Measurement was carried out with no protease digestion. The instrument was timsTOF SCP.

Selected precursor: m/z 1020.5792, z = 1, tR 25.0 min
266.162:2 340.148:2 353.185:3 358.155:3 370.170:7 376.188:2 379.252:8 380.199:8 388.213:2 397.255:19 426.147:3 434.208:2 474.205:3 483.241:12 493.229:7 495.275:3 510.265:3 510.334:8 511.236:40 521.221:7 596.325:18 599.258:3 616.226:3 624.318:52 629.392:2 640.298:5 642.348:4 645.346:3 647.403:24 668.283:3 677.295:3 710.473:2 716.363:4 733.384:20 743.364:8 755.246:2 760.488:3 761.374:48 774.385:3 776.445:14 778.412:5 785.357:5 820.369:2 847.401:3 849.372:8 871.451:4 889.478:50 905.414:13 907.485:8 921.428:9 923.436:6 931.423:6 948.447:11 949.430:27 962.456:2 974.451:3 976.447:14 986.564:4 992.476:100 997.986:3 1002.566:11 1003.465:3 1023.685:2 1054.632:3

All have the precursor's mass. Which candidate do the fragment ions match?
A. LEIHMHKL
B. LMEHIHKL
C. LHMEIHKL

Final answer: B, LMEHIHKL.

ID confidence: firm, 99%
Assigned peaks: [(624.32, "b5"), (889.48, "b7"), (761.37, "b6"), (511.24, "b4"), (647.40, "y5"), (733.38, "a6"), (397.26, "y3"), (596.33, "a5"), (776.45, "y6"), (483.24, "a4"), (1002.57, "precursor-H2O"), (379.25, "y3-H2O"), (380.20, "internal-EHI"), (743.36, "b6-H2O"), (907.49, "y7"), (510.33, "y4"), (493.23, "b4-H2O"), (871.45, "b7-H2O"), (388.21, "internal-HIH"), (266.16, "internal-HK")]